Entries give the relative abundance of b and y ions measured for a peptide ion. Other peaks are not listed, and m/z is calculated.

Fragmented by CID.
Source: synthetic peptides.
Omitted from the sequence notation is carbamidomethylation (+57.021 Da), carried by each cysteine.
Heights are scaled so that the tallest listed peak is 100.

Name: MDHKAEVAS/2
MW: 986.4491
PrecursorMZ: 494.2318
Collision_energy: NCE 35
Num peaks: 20
177.087 4 y2
247.075 3 b2
276.155 1 y3
292.136 1 b5^2
356.658 2 b6^2
371.198 34 y7^2
384.134 5 b3
405.198 1 y4
406.192 18 b7^2
428.712 9 y8^2
441.711 100 b8^2
476.235 17 y5
512.229 2 b4
583.266 2 b5
604.330 7 y6
712.308 8 b6
741.389 7 y7
811.377 14 b7
856.416 4 y8
882.414 4 b8

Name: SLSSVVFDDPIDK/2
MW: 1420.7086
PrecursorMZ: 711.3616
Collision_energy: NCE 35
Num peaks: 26
201.123 1 b2
262.140 3 y2
288.155 2 b3
375.187 2 b4
375.224 2 y3
425.203 1 y7^2
472.277 17 y4
474.256 15 b5
524.271 1 y9^2
567.787 1 y10^2
573.324 15 b6
587.304 14 y5
611.304 6 y11^2
667.846 1 y12^2
702.330 38 y6
720.393 1 b7
835.420 8 b8
849.399 73 y7
948.467 100 y8
950.447 14 b9
1047.499 8 b10
1047.536 8 y9
1134.568 7 y10
1160.583 5 b11
1221.600 14 y11
1275.610 6 b12

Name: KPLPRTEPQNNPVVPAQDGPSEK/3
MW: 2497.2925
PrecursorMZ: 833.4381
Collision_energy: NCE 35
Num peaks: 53
259.134 1 y5^2
276.155 1 y2
339.239 1 b3
347.224 1 b6^2
363.187 1 y3
416.196 1 y8^2
436.292 1 b4
460.240 2 y4
460.272 2 b8^2
464.722 3 y9^2
514.256 2 y10^2
517.262 20 y5
524.301 2 b9^2
581.322 4 b10^2
592.393 1 b5
612.317 6 y12^2
632.289 4 y6
638.344 34 b11^2
669.338 1 y13^2
686.870 11 b12^2
693.441 1 b6
726.360 1 y14^2
736.404 39 b13^2
760.347 2 y7
785.939 100 b14^2
790.389 1 y15^2
822.483 8 b7
831.384 1 y8
834.465 1 b15^2
869.984 1 b16^2
903.437 1 y17^2
919.536 1 b8
928.437 90 y9
934.013 4 b17^2
953.961 1 y18^2
991.526 23 b18^2
1020.037 3 b19^2
1027.505 26 y10
1047.595 3 b9
1080.538 14 y20^2
1112.079 1 b21^2
1126.574 5 y11
1137.080 7 y21^2
1161.637 3 b10
1185.606 17 y22^2
1223.627 21 y12
1275.680 7 b11
1337.670 1 y13
1372.733 1 b12
1451.713 1 y14
1471.802 1 b13
1570.870 2 b14
1676.824 1 y16

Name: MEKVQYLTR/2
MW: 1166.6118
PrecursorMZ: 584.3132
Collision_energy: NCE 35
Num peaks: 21
175.119 2 y1
261.090 7 b2
276.167 7 y2
389.185 17 b3
389.251 17 y3
390.191 3 b6^2
390.224 3 y6^2
446.733 1 b7^2
454.272 100 y7^2
488.254 39 b4
497.257 1 b8^2
518.793 8 y8^2
552.314 27 y4
616.312 7 b5
680.373 83 y5
779.376 77 b6
779.441 77 y6
892.460 6 b7
907.536 23 y7
993.507 4 b8
1036.579 5 y8

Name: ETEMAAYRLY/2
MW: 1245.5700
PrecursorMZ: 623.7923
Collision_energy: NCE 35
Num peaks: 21
182.081 3 y1
231.098 1 b2
295.165 4 y2
343.187 1 y5^2
360.140 1 b3
451.266 7 y3
476.713 8 b8^2
491.181 1 b4
508.747 1 y8^2
533.255 100 b9^2
559.271 1 y9^2
562.218 2 b5
633.255 1 b6
685.367 8 y5
756.404 6 y6
796.318 2 b7
887.444 2 y7
952.419 5 b8
1016.487 1 y8
1065.503 10 b9
1117.535 1 y9

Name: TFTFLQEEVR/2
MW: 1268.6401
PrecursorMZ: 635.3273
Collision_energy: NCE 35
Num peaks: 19
249.123 23 b2
274.187 11 y2
350.171 9 b3
387.211 1 y6^2
403.230 13 y3
497.239 6 b4
511.269 40 y8^2
532.273 27 y4
584.803 5 y9^2
610.324 19 b5
660.331 51 y5
738.382 10 b6
773.415 40 y6
867.425 7 b7
920.484 43 y7
996.467 7 b8
1021.531 100 y8
1095.536 9 b9
1168.600 1 y9

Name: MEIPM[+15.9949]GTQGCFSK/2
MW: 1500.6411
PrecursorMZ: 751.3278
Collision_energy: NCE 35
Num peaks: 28
234.145 1 y2
261.090 10 b2
363.666 1 y6^2
374.174 10 b3
381.213 1 y3
414.189 1 y7^2
471.227 1 b4
516.218 1 y9^2
541.244 2 y4
564.744 100 y10^2
598.265 3 y5
618.263 2 b5
621.286 29 y11^2
675.284 1 b6
685.808 1 y12^2
726.324 2 y6
776.332 1 b7
827.372 1 y7
884.393 5 y8
904.390 2 b8
961.412 1 b9
1031.428 1 y9
1121.442 1 b10
1128.481 49 y10
1241.565 3 y11
1268.511 1 b11
1355.543 2 b12
1370.608 1 y12

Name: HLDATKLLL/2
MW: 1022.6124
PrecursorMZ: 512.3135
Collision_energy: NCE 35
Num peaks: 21
219.111 1 b4^2
245.186 14 y2
251.150 46 b2
294.210 1 y5^2
329.729 1 y6^2
333.682 2 b6^2
358.270 1 y3
366.177 7 b3
387.242 1 y7^2
390.224 22 b7^2
443.784 1 y8^2
446.766 100 b8^2
486.365 3 y4
538.262 11 b5
587.413 4 y5
658.450 8 y6
666.357 22 b6
773.477 48 y7
779.441 16 b7
886.561 12 y8
892.525 3 b8